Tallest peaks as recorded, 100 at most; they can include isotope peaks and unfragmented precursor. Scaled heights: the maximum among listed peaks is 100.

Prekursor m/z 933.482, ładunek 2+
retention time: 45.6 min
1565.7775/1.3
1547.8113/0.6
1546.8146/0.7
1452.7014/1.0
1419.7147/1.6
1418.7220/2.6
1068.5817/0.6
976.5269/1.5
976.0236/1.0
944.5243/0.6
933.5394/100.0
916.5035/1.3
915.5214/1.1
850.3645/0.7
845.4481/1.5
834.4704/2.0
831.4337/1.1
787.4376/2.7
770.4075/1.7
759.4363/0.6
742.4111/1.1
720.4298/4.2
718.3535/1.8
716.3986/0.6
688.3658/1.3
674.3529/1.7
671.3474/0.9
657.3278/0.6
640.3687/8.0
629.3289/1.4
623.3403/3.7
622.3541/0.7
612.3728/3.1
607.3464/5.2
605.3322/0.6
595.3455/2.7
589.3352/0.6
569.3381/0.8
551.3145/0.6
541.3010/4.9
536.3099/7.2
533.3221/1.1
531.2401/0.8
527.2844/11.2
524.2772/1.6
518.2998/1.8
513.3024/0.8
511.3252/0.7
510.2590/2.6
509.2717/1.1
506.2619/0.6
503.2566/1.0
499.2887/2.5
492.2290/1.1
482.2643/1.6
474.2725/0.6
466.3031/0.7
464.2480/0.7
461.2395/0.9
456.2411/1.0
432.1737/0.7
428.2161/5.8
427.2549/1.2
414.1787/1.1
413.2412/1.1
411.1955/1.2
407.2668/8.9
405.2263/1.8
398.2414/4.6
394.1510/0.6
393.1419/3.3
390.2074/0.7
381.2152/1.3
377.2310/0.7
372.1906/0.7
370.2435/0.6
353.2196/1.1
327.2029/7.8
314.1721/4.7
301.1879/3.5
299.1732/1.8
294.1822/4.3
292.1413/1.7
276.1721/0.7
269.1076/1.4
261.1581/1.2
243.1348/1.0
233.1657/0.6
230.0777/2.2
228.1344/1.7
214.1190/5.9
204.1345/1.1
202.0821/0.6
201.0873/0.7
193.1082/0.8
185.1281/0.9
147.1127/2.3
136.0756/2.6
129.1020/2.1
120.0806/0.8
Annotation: 147.1127 is y1 +K; 204.1345 is y2 +G; 301.1879 is y3 +P; 269.1076 is b2 +HM; 432.1737 is b3 +Y; 531.2401 is b4 +V; 850.3645 is b7 +FGD; 1452.7014 is b12; 1565.7775 is b13 +I; 129.1020 is y1-18; 120.0806 is imm. F; 136.0756 is imm. Y
Sequence: HMYVFGDFKDVLIPGK
Confidence: strong
Modified residues: none
Chemical formula: C89H132N20O22S
Theoretical neutral mass: 1864.9546 Da
Share of listed intensity explained: 6%
Backbone bonds with an ion: 8 of 15
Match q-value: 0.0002
Protein match: Endoplasmic reticulum resident protein 44 (Erp44, Q9D1Q6)
Order not fixed by the main ion series: H1-M2, F5-D7, F8-L12

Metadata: Sample source (organism): Mus musculus. Recorded for this sample: material: liver; extract: carbamyl-lysine peptide immunoenrichment. Peptides were produced with trypsin as the protease. Which instrument and fragmentation? Orbitrap Fusion Lumos and HCD.